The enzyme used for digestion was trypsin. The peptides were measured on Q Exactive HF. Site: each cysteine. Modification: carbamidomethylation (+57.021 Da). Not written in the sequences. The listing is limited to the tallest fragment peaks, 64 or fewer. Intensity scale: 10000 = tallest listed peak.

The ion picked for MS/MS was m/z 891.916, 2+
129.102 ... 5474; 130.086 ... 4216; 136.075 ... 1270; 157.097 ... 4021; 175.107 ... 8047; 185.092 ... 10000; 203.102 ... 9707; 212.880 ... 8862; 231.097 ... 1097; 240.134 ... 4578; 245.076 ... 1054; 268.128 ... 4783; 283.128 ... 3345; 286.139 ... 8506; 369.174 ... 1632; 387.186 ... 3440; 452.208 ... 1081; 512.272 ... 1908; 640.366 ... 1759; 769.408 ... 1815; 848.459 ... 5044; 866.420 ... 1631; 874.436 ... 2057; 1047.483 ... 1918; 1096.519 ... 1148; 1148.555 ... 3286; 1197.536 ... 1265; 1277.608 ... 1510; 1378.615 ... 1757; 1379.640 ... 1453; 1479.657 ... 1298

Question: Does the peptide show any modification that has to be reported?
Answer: Negative.

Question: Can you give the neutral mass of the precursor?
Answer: It comes to 1781.817 Da, via (m/z − 1.00728) × 2.

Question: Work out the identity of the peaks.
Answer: y2 (283.128), y4 (512.272), y5 (640.366), y6 (769.408), y8 (1047.483), y9 (1148.555), y10 (1277.608), y11 (1378.615), y12 (1479.657), b2 (203.102), y7-18 (866.420), b2-18 (185.092), b3-18 (286.139), b4-18 (387.186), a2 (175.107), int. TE (231.097), int. DE (245.076), immonium Y (136.075)

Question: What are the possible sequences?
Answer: {"TTTTTETYDEKKTTY": 0.99}

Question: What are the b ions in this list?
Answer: b2.

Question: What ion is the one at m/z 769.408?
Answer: The peak at m/z 769.408 is assigned to y6, which represents the last 6 residues (EKKTTY), charge 1+.

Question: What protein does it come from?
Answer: MARVEL domain-containing protein (DPMN_070540, A0A9D3Z5A5), residues 151 to 165.

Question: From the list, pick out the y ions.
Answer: y2, y4, y5, y6, y8, y9, y10, y11 and y12.